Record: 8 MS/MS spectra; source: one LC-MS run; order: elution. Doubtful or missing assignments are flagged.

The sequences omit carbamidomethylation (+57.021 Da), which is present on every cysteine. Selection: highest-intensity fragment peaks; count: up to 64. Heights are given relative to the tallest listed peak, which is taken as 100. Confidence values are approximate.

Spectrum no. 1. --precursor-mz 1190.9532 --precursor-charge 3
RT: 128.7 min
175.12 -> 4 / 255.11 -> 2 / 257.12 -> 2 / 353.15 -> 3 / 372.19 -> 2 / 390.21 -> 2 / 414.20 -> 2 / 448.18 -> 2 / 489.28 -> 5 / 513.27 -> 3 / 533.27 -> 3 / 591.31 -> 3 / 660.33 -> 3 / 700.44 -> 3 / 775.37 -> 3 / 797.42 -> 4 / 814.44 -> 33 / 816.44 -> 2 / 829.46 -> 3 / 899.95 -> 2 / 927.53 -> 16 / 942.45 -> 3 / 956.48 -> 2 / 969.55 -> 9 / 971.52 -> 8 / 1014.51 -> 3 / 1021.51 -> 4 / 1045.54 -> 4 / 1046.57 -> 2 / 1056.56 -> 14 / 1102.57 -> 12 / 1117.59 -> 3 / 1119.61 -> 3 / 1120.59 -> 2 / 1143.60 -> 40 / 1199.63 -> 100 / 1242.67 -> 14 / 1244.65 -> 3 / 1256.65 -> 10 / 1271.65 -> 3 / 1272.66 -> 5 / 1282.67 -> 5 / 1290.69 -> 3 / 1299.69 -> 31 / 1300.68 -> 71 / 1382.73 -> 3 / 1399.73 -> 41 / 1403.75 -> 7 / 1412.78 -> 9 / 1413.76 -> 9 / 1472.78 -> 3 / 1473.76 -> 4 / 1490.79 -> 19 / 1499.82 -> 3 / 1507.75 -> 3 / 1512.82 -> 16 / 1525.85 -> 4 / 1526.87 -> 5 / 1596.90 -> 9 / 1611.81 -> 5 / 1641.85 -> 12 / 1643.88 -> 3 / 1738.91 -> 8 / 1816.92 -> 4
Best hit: FN[+0.9840]GQLVDLTKPLETDGSIEIVTPGSEEALEVLR
Posterior probability: 0.85
Residues whose order the peaks leave open: F1-Q4, L5-V6, L8-K10, P11-S17, S25-E27, A28-L32
Fragment ions: y11 at 1199.63, y12 at 1300.68, y13 at 1399.73, y14 at 1512.82, y15 at 1641.85, y10 at 1102.57, y12-H2O at 1282.67, y9 at 1045.54, y1 at 175.12, b19-NH3²⁺ at 1021.51, b17 at 1816.92, y6 at 700.44, y11-H2O²⁺ at 591.31, b7 at 775.37, b6 at 660.33, y13-NH3 at 1382.73, b10 at 1117.59, int(N[+0.9840]GQL) at 414.20, b4 at 448.18, b17-H2O²⁺ at 899.95, b18-H2O²⁺ at 956.48

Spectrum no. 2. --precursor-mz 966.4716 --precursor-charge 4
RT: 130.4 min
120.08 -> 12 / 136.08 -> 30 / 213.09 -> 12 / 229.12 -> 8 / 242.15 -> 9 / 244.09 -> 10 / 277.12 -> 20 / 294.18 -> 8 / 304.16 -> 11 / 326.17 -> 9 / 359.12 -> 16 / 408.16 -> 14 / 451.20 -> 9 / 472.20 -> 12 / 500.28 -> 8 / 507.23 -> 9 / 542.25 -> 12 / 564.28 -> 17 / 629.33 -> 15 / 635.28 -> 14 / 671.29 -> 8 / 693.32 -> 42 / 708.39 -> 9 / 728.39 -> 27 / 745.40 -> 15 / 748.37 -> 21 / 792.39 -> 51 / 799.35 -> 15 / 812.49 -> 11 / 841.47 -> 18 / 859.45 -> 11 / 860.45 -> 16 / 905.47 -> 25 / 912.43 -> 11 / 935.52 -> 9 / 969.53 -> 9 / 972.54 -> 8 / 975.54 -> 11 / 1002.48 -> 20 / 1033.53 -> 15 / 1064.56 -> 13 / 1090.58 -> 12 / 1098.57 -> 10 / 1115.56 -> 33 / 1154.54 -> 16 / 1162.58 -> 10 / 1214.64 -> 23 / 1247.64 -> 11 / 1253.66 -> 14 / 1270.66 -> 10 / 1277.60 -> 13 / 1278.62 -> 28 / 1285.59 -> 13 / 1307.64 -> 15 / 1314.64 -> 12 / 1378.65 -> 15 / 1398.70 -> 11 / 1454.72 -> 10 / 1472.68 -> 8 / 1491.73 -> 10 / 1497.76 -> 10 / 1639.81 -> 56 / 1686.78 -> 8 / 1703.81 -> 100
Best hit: FEMVQILDENGNVVNEDLVPDLTDEQLVELM[+15.9949]ER with an M+1 precursor
Posterior probability: 0.85
Other candidates: FEMVQILDEN[+0.9840]GNVVNEDLVPDLTDEQLVELM[+15.9949]ER [0.05]
Residues whose order the peaks leave open: F1-E2, L7-V19, P20-D21, E32-R33
Fragment ions (first sequence): y14 at 1703.81, y14-CH4SO at 1639.81, y6 at 792.39, y5 at 693.32, y6-CH4SO at 728.39, y7 at 905.47, b6 at 748.37, b2 at 277.12, y7-CH4SO at 841.47, y4 at 564.28, int(DEN) at 359.12, y11 at 1378.65, y5-CH4SO at 629.33, y8 at 1033.53, b3 at 408.16, b5 at 635.28, y10 at 1277.60, int(PDLTD) at 542.25, int(LDEN) at 472.20, Imm-F at 120.08, y2 at 304.16, y12 at 1491.73, y9 at 1162.58, y3 at 451.20, b4 at 507.23, int(PDL) at 326.17, y4-CH4SO at 500.28, y14-NH3 at 1686.78, b13-NH3 at 1472.68

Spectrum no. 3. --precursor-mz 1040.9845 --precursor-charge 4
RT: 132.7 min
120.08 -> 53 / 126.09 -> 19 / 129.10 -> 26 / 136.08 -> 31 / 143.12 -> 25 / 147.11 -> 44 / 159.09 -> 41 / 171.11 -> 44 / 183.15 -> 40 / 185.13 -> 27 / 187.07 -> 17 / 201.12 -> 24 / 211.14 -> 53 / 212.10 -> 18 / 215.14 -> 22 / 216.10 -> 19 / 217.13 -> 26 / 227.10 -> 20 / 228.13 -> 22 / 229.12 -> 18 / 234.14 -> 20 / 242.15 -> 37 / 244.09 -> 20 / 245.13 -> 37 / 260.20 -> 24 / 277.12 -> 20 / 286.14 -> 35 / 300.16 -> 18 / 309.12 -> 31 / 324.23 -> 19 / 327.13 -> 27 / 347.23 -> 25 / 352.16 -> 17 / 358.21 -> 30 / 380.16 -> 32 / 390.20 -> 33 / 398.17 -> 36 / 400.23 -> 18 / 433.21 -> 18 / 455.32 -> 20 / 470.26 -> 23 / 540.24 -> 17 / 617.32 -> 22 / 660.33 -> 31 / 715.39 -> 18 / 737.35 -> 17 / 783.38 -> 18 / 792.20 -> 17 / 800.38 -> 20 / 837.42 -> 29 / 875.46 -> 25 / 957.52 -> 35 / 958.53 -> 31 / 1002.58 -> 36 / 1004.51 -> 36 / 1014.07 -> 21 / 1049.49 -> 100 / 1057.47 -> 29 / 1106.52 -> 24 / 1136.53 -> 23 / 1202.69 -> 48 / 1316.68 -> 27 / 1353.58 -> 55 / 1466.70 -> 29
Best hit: IALDGAN[+0.9840]GSTSSLAPFLFGDLEADTETIGCSPDGYNINEK
Posterior probability: 0.90
Residues whose order the peaks leave open: I1-A2, L3-G5, A6-S9, T10-I28, G29-C30, P32-D33, G34-Y35, N36-I37, N38-E39
Fragment ions: y9 at 1049.49, y12 at 1353.58, Imm-F at 120.08, y1 at 147.11, int(LDG) at 286.14, y3 at 390.20, Imm-Y at 136.08, int(PFL) at 358.21, y7 at 837.42, b12-H2O at 1057.47, b2 at 185.13, y1-H2O at 129.10, y10 at 1136.53, b5 at 470.26, y5 at 617.32, b9 at 800.38, int(DGA) at 244.09, y5-H2O²⁺ at 300.16, int(LFGD) at 433.21

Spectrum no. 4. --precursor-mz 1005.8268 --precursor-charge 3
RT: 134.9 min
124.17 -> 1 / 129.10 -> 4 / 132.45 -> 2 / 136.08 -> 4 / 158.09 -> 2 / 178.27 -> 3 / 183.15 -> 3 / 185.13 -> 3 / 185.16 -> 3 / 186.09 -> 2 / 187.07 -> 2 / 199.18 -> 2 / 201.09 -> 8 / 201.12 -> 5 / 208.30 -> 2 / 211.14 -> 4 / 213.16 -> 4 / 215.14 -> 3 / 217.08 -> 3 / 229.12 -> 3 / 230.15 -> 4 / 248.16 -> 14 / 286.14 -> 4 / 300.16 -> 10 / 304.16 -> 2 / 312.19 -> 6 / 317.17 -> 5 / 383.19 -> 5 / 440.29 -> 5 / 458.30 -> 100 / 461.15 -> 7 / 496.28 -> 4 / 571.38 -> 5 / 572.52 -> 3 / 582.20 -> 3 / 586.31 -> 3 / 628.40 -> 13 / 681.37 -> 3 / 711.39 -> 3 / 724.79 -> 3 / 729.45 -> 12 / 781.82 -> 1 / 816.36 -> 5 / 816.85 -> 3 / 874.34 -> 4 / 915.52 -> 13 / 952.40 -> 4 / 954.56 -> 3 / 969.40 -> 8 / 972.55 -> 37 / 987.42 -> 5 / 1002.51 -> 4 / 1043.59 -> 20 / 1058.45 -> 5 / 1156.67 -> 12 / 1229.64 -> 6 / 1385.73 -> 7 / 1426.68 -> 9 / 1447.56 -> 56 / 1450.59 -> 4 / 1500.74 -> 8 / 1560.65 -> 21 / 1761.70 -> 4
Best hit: NAQN[-17.0265]GMSTSLSEEDIAEVIAGWTGIPLTK
Posterior probability: 0.50
Other candidates: NAQ[-17.0265]NGMSTSLSEEDIAEVIAGWTGIPLTK [0.15]; N[-17.0265]AQNGMSTSLSEEDIAEVIAGWTGIPLTK [0.05]
Fragment ions (first sequence): y4 at 458.30, b14 at 1447.56, y9 at 972.55, b15 at 1560.65, y10 at 1043.59, y2 at 248.16, y8 at 915.52, y6 at 628.40, y7 at 729.45, y11 at 1156.67, int(DIA) at 300.16, int(AE) at 201.09, b10-H2O at 969.40, int(SEED) at 461.15, int(PLT) at 312.19, y4-H2O at 440.29, y5 at 571.38, b10 at 987.42, int(SL) at 201.12, y1-H2O at 129.10, b9 at 874.34, int(IP) at 211.14, y2-H2O at 230.15, int(VI) at 213.16, int(VI-CO) at 185.16, int(IA) at 185.13, b6-NH3 at 582.20, int(DI) at 229.12, int(LT) at 215.14, int(SE) at 217.08, int(IP-CO) at 183.15, b2 at 186.09, a2 at 158.09

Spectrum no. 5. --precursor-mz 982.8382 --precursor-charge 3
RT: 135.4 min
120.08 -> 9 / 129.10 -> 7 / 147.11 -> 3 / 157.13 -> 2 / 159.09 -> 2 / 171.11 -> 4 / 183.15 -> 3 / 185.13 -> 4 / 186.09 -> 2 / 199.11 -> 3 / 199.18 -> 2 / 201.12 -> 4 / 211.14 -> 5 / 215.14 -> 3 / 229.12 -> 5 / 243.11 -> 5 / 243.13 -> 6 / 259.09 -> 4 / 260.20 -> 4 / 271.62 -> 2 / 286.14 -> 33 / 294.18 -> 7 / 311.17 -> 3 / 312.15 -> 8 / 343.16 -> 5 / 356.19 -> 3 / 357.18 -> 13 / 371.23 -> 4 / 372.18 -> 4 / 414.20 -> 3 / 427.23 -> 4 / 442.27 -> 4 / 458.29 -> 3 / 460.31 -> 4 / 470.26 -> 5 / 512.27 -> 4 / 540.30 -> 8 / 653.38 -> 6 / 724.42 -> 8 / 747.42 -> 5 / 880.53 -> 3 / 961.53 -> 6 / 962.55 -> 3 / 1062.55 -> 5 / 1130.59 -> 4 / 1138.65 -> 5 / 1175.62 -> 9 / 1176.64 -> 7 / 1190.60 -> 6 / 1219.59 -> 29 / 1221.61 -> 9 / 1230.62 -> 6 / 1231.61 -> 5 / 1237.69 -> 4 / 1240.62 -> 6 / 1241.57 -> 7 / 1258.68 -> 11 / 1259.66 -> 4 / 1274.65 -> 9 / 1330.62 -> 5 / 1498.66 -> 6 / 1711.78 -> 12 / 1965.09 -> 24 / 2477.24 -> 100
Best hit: LGDLAPTLLDLLNVEQPEDMTGESLIK plus a sodium ion in place of a proton (+21.982 Da), site not determined
Posterior probability: 0.40
Fragment ions: y22 at 2477.24, b3 at 286.14, y11 at 1219.59, int(GDLA) at 357.18, y15 at 1711.78, y23²⁺ at 1274.65, int(PTLLD) at 540.30, y1-H2O at 129.10, y13 at 1498.66, y21²⁺ at 1190.60, int(PTLLDL) at 653.38, b5 at 470.26, y7 at 747.42, int(DL) at 229.12, y12-NH3 at 1330.62, int(LA) at 185.13, y4 at 460.31, y2 at 260.20, a5 at 442.27, b2 at 171.11, int(SL) at 201.12, int(TL) at 215.14, y1 at 147.11, int(PT) at 199.11, int(LA-CO) at 157.13

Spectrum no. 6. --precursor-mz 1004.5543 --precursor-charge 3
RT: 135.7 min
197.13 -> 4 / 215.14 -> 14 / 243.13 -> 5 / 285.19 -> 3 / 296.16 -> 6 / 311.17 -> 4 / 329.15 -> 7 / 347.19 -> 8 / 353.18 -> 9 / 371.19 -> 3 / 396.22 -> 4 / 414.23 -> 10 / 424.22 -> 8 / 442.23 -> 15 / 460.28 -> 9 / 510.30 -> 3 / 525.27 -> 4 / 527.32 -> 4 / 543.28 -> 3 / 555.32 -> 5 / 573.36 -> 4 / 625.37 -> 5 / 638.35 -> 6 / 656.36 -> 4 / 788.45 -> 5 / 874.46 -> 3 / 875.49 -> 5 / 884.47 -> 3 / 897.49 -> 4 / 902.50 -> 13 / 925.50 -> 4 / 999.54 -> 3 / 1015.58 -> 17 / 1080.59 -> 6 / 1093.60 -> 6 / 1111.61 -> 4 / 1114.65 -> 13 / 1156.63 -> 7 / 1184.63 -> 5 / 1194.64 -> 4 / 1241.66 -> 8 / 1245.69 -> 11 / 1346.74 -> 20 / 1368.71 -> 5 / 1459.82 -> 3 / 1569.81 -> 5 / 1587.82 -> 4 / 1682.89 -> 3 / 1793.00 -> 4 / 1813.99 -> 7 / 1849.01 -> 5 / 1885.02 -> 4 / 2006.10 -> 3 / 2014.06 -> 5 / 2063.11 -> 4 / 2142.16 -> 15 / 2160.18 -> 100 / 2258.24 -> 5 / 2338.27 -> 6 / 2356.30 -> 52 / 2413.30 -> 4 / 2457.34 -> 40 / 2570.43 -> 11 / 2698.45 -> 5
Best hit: no peptide assigned

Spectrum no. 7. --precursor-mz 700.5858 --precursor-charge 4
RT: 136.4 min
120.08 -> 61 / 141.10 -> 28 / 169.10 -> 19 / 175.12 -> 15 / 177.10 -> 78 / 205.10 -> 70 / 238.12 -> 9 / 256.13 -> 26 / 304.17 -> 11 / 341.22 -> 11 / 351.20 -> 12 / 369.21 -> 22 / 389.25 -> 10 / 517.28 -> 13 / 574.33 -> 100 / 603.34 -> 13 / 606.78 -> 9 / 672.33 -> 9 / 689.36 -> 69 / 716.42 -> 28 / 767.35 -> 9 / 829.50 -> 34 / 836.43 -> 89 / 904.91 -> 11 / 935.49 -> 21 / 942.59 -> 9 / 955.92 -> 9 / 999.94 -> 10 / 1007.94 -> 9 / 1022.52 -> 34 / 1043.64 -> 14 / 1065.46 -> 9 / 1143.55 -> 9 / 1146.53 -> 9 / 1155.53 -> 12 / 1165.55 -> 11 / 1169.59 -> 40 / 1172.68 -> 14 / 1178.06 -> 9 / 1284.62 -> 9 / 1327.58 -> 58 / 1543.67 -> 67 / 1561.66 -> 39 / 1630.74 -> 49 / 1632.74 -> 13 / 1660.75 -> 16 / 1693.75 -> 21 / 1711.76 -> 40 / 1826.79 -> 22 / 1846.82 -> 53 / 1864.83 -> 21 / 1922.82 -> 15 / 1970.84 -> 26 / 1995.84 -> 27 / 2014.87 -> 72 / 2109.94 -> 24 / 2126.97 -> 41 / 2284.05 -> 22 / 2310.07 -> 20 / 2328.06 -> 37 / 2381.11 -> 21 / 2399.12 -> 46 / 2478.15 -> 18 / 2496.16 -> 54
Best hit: GFVPASLISTDFIEDFSVFDGQTIR with a calcium ion in place of two protons (+37.947 Da); the site is not settled
Posterior probability: 0.90
Fragment ions: y5 at 574.33, y7 at 836.43, a2 at 177.10, y17 at 2014.87, b2 at 205.10, y6 at 689.36, Imm-F at 120.08, y22 at 2496.16, b17-H2O at 1846.82, b15 at 1630.74, y21 at 2399.12, y10 at 1169.59, y14 at 1711.76, y20 at 2328.06, y9 at 1022.52, int(PA-CO) at 141.10, int(PAS) at 256.13, y18-H2O at 2109.94, y15 at 1826.79, int(PASL) at 369.21, y21-H2O at 2381.11, y8 at 935.49, b17 at 1864.83, y14-H2O at 1693.75, y20-H2O at 2310.07, int(PA) at 169.10, y22-H2O at 2478.15, y1 at 175.12, y20-H2O²⁺ at 1155.53, b3 at 304.17, y3 at 389.25, y11 at 1284.62, y6-NH3 at 672.33, int(PAS-H2O) at 238.12, y17²⁺ at 1007.94

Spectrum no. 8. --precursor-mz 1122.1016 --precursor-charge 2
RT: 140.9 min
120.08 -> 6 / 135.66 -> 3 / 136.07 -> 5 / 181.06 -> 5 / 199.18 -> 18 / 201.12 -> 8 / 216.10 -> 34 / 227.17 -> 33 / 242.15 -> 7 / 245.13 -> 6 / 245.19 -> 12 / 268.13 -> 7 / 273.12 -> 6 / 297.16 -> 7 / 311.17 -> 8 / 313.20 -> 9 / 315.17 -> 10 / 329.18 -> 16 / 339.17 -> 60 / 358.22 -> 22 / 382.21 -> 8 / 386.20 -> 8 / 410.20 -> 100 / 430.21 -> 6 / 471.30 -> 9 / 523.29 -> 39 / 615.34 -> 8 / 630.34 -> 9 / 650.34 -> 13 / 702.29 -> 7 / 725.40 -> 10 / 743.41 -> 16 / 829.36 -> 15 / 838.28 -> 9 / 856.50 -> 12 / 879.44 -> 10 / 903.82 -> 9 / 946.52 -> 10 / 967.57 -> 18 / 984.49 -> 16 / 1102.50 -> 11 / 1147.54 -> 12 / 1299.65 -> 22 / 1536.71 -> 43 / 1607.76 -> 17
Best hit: IIMLGSQIDDNVANSIVSQLL
Posterior probability: 0.90
Residues whose order the peaks leave open: G5-S6, D9-V12, A13-Q19
Fragment ions: b2 at 227.17, b3 at 358.22, b12 at 1299.65, a2 at 199.18, int(SQI) at 329.18, b7 at 743.41, y2 at 245.19, b8 at 856.50, int(NSI) at 315.17, b7-H2O at 725.40, b4 at 471.30, b6 at 615.34, int(SQI-H2O) at 311.17, int(LGSQ) at 386.20, int(NSI-H2O) at 297.16, int(GSQ) at 273.12

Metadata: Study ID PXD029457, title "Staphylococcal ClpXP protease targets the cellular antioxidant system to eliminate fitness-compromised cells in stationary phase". Biological source: Staphylococcus aureus. 100 µg protein reduced (DTT), alkylated (iodoacetamide), trypsin digested, C18 cleaned; 500 ng on 50 cm PepMap C18 nanoLC, 155 min gradient; Orbitrap Fusion Lumos DDA, HCD, MS1 120k, MS2 30k. Proteins were digested with trypsin. The data come from Orbitrap Fusion Lumos.